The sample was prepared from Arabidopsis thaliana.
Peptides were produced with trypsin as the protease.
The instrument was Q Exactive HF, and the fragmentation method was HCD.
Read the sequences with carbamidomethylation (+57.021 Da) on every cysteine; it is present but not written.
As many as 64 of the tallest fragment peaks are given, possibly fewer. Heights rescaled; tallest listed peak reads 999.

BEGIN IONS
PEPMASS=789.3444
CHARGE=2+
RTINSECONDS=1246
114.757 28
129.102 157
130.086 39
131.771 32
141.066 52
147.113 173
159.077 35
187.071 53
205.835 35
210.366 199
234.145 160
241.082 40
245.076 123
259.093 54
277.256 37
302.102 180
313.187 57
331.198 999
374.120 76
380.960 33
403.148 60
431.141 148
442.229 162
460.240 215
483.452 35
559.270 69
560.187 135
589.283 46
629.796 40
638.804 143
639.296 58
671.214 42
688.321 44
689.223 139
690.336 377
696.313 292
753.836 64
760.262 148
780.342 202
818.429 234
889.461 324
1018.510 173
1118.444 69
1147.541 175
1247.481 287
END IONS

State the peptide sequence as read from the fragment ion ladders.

The precursor m/z of 789.3444 at charge 2+ translates to a neutral mass of 1576.674 Da.

y series, C-terminal residue first, counted from water plus a proton (19.018):
y1 147.113: +128.095 = K
y2 234.145: +87.032 = S
y3 331.198: +97.053 = P
y4 460.240: +129.042 = E
y5 589.283: +129.043 = E
y6 690.336: +101.053 = T
y7 818.429: +128.093 = K
y8 889.461: +71.032 = A
y9 1018.510: +129.049 = E
y10 1147.541: +129.031 = E
Last y ion to MH+: 430.14 = an unread stretch

b series, N-terminal end first, starting from the mass of a proton (1.007):
b? 187.071: +186.064 = possibly W, or A + D, or E + G
b? 302.102: +115.031 = D
b? 431.141: +129.039 = E
b? 560.187: +129.046 = E
b? 689.223: +129.036 = E
b? 760.262: +71.039 = A
b? 1118.444: +358.182 = an unread stretch
b? 1247.481: +129.037 = E
From the last b ion to the whole peptide (MH+, less water): 312.19 = a mass that would fit R + R

Result: [gap 186.064]DEEEAKTEEPSK, incomplete where a mass is shown.

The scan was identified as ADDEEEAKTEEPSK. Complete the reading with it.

186.064: AD, 186.064 by calculation
The peptide's calculated mass is 1576.674 Da.

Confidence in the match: very strong, 99%
What each peak is: 147.113 (y1); 234.145 (y2); 331.198 (y3); 460.240 (y4); 589.283 (y5); 690.336 (y6); 818.429 (y7); 889.461 (y8); 1018.510 (y9); 1147.541 (y10); 638.804 (y11 2+); 696.313 (y12 2+); 753.836 (y13 2+); 187.071 (b2); 302.102 (b3); 431.141 (b4); 560.187 (b5); 689.223 (b6); 760.262 (b7); 1118.444 (b10); 1247.481 (b11); 129.102 (y1-H2O); 130.086 (y1-NH3); 313.187 (y3-H2O); 442.229 (y4-H2O); 629.796 (y11-H2O 2+); 671.214 (b6-H2O); 159.077 (a2); 403.148 (a4); 780.342 (p-H2O 2+); 241.082 (int. EE-H2O); 245.076 (int. DE); 259.093 (int. EE); 374.120 (int. DEE)